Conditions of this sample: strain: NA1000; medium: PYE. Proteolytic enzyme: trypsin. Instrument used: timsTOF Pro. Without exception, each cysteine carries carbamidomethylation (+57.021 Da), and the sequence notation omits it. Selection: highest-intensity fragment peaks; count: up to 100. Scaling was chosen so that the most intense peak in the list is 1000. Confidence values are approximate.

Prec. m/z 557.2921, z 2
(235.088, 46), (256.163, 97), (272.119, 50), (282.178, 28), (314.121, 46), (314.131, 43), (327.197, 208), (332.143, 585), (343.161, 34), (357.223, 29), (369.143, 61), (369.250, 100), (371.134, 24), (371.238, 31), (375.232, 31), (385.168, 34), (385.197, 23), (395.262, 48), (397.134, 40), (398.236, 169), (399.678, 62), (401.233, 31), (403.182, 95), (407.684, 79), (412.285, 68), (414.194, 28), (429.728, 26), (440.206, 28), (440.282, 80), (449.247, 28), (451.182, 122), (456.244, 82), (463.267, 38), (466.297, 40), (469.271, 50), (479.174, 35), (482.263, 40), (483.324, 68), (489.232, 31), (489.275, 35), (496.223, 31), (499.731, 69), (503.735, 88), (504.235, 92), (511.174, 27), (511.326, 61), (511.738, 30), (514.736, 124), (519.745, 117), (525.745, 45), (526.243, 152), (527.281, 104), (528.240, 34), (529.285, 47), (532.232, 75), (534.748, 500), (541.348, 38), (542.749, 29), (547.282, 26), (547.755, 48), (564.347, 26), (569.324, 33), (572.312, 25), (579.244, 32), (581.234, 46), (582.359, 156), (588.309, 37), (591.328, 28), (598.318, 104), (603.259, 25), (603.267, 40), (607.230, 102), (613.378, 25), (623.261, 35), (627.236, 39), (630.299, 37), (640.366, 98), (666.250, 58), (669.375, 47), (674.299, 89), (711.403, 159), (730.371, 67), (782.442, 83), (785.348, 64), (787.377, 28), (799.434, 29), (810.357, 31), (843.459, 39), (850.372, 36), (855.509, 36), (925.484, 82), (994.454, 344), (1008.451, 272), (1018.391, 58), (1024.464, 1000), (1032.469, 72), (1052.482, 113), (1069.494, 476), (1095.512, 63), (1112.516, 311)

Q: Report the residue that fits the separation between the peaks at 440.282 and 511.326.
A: A difference of 71.044 is observed; it matches alanine (A), residue mass 71.037.

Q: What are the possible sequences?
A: AALALAAEAPSE
Certainty: 0.99

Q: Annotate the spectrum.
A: 256.163 (b3); 314.131 (y3-H2O); 327.197 (b4); 332.143 (y3); 343.161 (internal AAEA); 369.250 (internal ALAL); 385.168 (y4-H2O); 403.182 (y4); 440.282 (b5); 483.324 (a6); 511.326 (b6); 532.232 (y5); 564.347 (b7-H2O); 582.359 (b7); 603.259 (y6); 674.299 (y7); 711.403 (b8); 782.442 (b9); 787.377 (y8)